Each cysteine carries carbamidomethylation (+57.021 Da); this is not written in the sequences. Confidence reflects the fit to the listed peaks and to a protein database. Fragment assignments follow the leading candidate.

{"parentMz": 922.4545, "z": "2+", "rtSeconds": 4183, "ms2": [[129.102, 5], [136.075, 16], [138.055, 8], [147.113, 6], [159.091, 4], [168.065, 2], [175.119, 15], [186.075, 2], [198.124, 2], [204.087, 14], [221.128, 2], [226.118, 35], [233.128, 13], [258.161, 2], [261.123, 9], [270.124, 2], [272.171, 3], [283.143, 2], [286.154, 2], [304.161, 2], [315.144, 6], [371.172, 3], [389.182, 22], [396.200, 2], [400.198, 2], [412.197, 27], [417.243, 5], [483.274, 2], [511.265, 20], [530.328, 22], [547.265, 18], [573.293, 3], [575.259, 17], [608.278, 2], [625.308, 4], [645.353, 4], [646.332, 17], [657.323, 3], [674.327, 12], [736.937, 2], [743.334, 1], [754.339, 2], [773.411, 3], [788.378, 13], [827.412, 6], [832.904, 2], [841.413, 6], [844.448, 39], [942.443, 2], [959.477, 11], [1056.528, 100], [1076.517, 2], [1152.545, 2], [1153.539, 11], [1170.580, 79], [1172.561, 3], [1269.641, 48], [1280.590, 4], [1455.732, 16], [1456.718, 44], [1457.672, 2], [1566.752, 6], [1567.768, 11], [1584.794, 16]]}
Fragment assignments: y1 (175.119), y2 (304.161), y3 (417.243), y4 (530.328), y5 (645.353), y6 (773.411), y7 (844.448), y8 (959.477), y9 (1056.528), y10 (1170.580), y11 (1269.641), y12 (1455.732), b2 (261.123), b3 (389.182), b4 (575.259), b5 (674.327), b6 (788.378), y2-H2O (286.154), y7-NH3 (827.412), y8-NH3 (942.443), y10-H2O (1152.545), y10-NH3 (1153.539), y13-NH3 (1566.752), b3-H2O (371.172), a2 (233.128), a4 (547.265), a5 (646.332), int. PQ-CO (198.124), int. PQ (226.118), int. QW (315.144), int. WVN (400.198), int. PQW (412.197), int. PQWV (511.265), int. PQWVN (625.308), imm. Y (136.075), imm. W (159.091), y13-NH3 M+1 (1567.768)
Best hit: YPQWVNPDAQDLLER
Confidence: 0.99
Theoretical neutral mass: 1842.8901 Da
Error: +2.4 ppm
Intensity explained: 82%
Taxon: Sordaria macrospora
Neutral mass: 1842.894 Da
Residues whose order the peaks leave open: Y1-P2

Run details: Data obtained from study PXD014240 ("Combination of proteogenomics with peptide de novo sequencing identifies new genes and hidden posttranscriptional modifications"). Sample from Sordaria macrospora. Conditions of this sample: strain: R19027 (wild type); genotype: wild type; genome: PRJNA391581; material: mycelium; time: 7 days; medium: BMM liquid medium; method: trypsin digestion, pH 8. The protease used was trypsin.